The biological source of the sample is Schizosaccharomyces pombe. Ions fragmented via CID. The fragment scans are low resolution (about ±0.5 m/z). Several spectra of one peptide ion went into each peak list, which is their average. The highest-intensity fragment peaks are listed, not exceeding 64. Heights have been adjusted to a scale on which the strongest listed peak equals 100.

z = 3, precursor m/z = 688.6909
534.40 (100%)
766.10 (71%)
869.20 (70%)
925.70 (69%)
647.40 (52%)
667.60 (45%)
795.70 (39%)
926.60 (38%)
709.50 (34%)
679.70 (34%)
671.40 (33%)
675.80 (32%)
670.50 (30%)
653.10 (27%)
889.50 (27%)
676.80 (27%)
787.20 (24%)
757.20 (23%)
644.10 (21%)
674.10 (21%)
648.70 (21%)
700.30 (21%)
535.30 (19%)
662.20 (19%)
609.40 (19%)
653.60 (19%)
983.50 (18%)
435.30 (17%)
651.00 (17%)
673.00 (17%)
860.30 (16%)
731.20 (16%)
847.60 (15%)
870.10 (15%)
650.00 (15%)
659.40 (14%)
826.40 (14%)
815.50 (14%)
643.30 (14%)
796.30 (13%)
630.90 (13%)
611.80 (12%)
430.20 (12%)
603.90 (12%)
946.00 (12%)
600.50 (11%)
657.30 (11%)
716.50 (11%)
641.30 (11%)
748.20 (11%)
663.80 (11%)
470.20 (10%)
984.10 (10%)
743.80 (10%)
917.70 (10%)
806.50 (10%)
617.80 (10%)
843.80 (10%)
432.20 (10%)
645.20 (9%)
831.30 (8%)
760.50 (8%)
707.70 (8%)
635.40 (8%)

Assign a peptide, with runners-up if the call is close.
VDLFQNSHFESLLVM(+15.99)LR - high

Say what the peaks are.
435.30: y3, 534.40: y4, 535.30: y4 M+1, 609.40: b10++, 630.90: y10++, 647.40: y5, 653.10: b11++, 709.50: b12++, 760.50: y6, 766.10: b13++, 795.70: y13++, 815.50: b14++, 847.60: y7, 869.20: y14++, 925.70: y15++

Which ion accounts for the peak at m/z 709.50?
m/z 709.50 is identified as b12++, representing the first 12 residues (VDLFQNSHFESL), charge 2+.

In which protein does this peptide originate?
Nucleoporin nup186 (nup186, P78847), residues 232 to 248.